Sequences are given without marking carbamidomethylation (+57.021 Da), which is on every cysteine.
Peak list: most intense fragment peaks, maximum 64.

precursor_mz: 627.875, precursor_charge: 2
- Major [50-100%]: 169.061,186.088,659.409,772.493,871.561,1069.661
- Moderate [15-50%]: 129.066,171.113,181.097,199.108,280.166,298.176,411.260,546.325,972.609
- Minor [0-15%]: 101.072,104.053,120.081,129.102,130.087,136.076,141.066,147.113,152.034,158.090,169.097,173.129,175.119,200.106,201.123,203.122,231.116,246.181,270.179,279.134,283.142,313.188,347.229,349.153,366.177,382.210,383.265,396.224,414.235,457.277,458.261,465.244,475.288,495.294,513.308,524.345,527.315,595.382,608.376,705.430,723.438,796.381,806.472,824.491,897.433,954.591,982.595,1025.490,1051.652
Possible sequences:
#1 GQPTVILAQTVK (firm)
Modifications: none
Elemental formula: C56H99N15O17
Bonds covered: 10 of 11
Neutral mass: 1253.735 Da
Explained peaks:
Imm-Q	101.072
y1-H2O	129.102
y1-NH3	130.087
y1	147.113
a2	158.090
b2-NH3	169.061
PT-CO internal	171.113
TV-CO internal	173.129
PT-H2O internal	181.097
b2	186.088
PT internal	199.108
TV internal	201.123
y2	246.181
PTV-H2O internal	280.166
b3	283.142
PTV internal	298.176
LAQ internal	313.188
y3	347.229
b4-H2O	366.177
PTVI internal	411.260
LAQT internal	414.235
y4-H2O	457.277
y4-NH3	458.261
b5-H2O	465.244
y4	475.288
PTVIL internal	524.345
y5	546.325
PTVILA internal	595.382
y6	659.409
y7	772.493
y8	871.561
y9-H2O	954.591
y9	972.609
y10-H2O	1051.652
y10	1069.661

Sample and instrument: The sample comes from Streptomyces rimosus subsp. rimosus. Conditions of this sample: material: cells. Proteins were digested with trypsin. Which instrument? Q Exactive HF. Processing: isotope clusters collapsed and converted to charge 1; other peaks left as measured.